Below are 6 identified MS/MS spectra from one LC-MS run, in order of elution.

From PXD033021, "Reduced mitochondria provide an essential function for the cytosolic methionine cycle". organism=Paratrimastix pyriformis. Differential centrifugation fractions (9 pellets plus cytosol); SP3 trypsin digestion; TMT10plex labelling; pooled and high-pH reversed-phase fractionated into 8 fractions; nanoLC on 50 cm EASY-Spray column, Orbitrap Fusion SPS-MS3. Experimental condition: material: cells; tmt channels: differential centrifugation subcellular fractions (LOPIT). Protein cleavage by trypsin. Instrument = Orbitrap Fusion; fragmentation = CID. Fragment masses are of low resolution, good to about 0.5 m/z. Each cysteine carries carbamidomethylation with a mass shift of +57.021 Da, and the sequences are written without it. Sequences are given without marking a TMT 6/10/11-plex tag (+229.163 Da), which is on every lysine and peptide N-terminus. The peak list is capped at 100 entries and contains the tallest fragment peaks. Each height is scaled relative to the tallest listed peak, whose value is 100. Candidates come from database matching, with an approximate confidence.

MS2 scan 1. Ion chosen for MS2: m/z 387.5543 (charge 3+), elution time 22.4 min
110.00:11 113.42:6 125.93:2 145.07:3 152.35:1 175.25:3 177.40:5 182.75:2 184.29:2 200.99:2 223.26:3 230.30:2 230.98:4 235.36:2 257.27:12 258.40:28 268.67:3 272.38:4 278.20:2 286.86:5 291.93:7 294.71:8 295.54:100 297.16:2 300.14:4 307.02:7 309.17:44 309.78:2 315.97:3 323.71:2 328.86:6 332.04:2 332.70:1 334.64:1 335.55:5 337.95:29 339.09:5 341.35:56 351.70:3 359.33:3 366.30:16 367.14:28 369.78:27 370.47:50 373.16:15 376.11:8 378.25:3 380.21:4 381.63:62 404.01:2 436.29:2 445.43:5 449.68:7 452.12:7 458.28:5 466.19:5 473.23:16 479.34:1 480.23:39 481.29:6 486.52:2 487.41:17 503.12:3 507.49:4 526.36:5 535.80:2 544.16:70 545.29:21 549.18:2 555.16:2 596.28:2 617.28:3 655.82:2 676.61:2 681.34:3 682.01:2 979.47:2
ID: HLHGSQPR (prob. 0.99)
Assigned peaks:
Imm-H: 110.00
y(1): 175.25
b(3)^2: 309.17
b(4)^2: 337.95
y(6)^2: 341.35
b(1): 367.14
b(2): 480.23
b(2) iso1: 481.29
y(4): 487.41
y(5): 544.16
y(5) iso1: 545.29
b(3): 617.28
y(6): 681.34

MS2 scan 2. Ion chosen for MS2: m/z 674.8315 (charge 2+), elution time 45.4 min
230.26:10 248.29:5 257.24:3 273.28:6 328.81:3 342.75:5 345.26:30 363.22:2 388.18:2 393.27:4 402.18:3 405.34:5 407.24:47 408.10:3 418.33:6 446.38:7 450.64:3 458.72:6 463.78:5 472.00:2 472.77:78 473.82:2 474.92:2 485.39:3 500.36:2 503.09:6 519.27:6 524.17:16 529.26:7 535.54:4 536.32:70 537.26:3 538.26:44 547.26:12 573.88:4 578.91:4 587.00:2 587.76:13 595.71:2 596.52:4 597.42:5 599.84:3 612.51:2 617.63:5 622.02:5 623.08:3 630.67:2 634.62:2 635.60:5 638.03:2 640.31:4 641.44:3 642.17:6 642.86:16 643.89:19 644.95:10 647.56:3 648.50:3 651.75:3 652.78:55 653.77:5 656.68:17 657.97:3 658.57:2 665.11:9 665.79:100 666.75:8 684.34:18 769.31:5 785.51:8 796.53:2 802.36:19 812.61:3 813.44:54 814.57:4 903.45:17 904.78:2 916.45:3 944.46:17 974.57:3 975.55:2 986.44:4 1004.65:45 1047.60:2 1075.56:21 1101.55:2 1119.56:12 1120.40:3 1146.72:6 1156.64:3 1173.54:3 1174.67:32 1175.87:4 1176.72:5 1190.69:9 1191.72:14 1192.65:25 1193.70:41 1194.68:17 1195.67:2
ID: DTTHEMMVR (prob. 0.99)
Assigned peaks:
y(2)-NH3: 257.24
b(1): 345.26
y(3): 405.34
b(5)^2: 407.24
a(2): 418.33
b(2): 446.38
b(6)^2: 472.77
y(4): 536.32
y(4) iso1: 537.26
b(7)^2: 538.26
b(3): 547.26
b(8)^2: 587.76
p-H2O^2: 665.79
b(4): 684.34
y(6): 802.36
b(5): 813.44
b(5) iso1: 814.57
y(7): 903.45
a(6): 916.45
b(6): 944.46
y(8)-H2O: 986.44
y(8): 1004.65
b(7): 1075.56
b(8)-H2O: 1156.64
b(8): 1174.67

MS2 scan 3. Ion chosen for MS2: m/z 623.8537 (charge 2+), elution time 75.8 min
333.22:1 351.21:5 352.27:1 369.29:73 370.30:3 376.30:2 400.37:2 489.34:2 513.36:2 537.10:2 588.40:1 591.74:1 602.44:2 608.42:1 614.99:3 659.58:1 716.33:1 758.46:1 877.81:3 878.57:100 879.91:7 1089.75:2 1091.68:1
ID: AVISYDPPR (prob. 0.90)
Assigned peaks:
y(3)-H2O: 351.21
y(3): 369.29
y(3) iso1: 370.30
p-H2O^2: 614.99
b(6): 878.57

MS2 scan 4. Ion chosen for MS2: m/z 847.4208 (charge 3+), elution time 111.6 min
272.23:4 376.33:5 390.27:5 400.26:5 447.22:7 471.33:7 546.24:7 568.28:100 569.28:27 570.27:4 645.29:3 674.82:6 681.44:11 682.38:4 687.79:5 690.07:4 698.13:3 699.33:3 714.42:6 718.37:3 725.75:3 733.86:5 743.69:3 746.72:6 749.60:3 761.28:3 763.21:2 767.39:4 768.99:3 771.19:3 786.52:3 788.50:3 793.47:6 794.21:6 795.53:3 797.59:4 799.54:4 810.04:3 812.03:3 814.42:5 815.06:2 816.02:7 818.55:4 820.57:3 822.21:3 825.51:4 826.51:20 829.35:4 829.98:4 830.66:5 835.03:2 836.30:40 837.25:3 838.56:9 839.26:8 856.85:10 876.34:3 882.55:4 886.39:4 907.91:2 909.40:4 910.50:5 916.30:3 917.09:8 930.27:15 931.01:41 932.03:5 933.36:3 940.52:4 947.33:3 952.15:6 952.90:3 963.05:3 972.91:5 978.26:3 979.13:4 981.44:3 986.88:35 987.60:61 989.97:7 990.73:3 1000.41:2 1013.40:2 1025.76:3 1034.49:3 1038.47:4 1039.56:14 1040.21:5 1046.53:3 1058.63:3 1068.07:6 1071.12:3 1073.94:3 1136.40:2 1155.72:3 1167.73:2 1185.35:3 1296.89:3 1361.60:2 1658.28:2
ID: GLAGPAAAAEEEDEDGFIPAQPR (prob. 0.99)
Assigned peaks:
y(2): 272.23
y(5): 568.28
y(5) iso1: 569.28
y(6): 681.44
y(6) iso1: 682.38
b(7): 767.39
b(8)-H2O: 820.57
b(8): 838.56
b(16)^2: 856.85
b(17)^2: 930.27
b(18)^2: 986.88
b(11): 1167.73

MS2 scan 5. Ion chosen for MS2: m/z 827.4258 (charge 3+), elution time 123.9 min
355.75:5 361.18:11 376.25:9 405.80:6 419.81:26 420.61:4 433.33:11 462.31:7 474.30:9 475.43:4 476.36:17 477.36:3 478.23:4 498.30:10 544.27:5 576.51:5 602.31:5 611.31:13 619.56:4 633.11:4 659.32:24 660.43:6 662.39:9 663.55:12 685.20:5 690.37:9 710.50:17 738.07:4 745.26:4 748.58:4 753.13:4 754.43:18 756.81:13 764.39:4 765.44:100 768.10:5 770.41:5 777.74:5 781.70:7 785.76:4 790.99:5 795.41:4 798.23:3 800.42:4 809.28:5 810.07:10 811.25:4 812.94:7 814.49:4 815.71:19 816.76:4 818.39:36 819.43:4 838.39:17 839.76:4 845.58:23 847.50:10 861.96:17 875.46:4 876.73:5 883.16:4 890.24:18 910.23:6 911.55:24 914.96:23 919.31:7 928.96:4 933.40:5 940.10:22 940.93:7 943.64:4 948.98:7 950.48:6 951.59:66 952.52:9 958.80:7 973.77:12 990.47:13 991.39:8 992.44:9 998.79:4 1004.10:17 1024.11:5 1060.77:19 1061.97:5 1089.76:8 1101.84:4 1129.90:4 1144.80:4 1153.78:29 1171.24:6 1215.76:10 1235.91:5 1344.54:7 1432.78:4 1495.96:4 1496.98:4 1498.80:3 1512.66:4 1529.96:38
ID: MHLVQLPGCNQQWGQLWR (prob. 0.99)
Assigned peaks:
y(2) or b(1): 361.18
b(5)^2: 419.81
y(3): 474.30
y(3) iso1: 475.43
b(6)^2: 476.36
b(2): 498.30
y(4): 602.31
b(3): 611.31
y(5): 659.32
y(5) iso1: 660.43
b(10)^2: 690.37
b(4): 710.50
b(11)^2: 754.43
y(12)^2: 765.44
b(12)^2: 818.39
b(5): 838.39
y(6): 845.58
b(13)^2: 911.55
b(14)^2: 940.10
b(6): 951.59
b(6) iso1: 952.52
y(7): 973.77
y(16)^2: 992.44
b(15)^2: 1004.10
y(17)^2 or b(16)^2: 1060.77
b(17)^2: 1153.78
y(9): 1215.76
y(11): 1432.78
y(12): 1529.96

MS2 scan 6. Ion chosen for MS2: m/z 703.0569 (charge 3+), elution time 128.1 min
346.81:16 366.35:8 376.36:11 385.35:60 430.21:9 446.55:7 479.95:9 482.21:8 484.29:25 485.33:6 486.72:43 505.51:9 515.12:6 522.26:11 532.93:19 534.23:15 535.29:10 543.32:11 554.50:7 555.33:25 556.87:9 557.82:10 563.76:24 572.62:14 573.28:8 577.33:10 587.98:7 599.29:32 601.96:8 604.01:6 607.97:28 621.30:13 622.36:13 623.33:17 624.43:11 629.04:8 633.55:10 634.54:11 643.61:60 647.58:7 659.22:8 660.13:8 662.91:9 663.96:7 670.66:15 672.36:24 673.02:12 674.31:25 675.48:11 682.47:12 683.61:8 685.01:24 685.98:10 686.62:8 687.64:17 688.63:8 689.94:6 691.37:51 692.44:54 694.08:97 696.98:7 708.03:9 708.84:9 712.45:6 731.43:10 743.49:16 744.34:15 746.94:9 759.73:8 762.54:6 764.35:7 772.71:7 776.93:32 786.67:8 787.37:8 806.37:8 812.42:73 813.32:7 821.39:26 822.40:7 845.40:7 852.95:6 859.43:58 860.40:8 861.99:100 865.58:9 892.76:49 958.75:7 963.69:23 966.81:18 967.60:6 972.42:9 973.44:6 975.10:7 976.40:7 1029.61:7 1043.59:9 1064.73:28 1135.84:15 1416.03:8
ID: LEAMGQLATAAEHAVPIR (prob. 0.99)
Assigned peaks:
y(6)^2: 346.81
y(3): 385.35
y(9)^2: 482.21
y(4): 484.29
y(4) iso1: 485.33
y(10)^2: 532.93
b(3): 543.32
y(5): 555.33
b(9)^2: 573.28
b(10)-H2O^2: 599.29
b(11)^2: 643.61
b(4): 674.31
b(4) iso1: 675.48
y(6): 692.44
b(5): 731.43
b(13)^2: 776.93
b(14)^2: 812.42
y(7): 821.39
y(7) iso1: 822.40
b(15)-H2O^2: 852.95
b(6): 859.43
b(6) iso1: 860.40
b(15)^2: 861.99
y(8): 892.76
y(9): 963.69
b(7): 972.42
b(7) iso1: 973.44
b(8): 1043.59
y(10): 1064.73